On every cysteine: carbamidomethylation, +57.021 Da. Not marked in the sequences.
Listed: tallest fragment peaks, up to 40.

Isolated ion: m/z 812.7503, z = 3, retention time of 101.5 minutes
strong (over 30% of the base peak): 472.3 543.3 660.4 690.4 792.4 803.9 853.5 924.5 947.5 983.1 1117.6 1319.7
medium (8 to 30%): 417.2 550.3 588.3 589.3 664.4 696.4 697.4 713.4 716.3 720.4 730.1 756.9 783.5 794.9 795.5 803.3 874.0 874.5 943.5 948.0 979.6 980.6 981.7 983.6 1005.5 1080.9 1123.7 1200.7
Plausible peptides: {"LHGMPALPNSVPVGAAAYFAPEAR": "strong"}
Matched intensity: 62%
Protein's organism: Prymnesium parvum
Residues the ladder does not order: L1-L7, P8-V11, P12-V13, G14-A16, P21-R24
What each peak is: 472.3 y4, 543.3 y5 +A, 690.4 y6 +F, 853.5 y7 +Y, 924.5 y8 +A, 1123.7 y11 +GAA, 1319.7 y13 +PV, 660.4 y13(2+), 720.4 b7, 1117.6 b11, 756.9 b16(2+), 792.4 b17(2+) +A, 874.0 b18(2+) +Y, 947.5 b19(2+) +F, 983.1 b20(2+) +A, 783.5 b17-H2O(2+)

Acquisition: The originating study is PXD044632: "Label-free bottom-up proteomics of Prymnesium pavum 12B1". Sample organism: Prymnesium parvum. Recorded for this sample: strain: 12B1; material: lyophilized cell pellet; extract: tryptic peptides (urea/SDS lysate). Proteins were digested with trypsin. Fragmentation: CID; instrument: Orbitrap Fusion. Fragment tolerance: 0.5 m/z.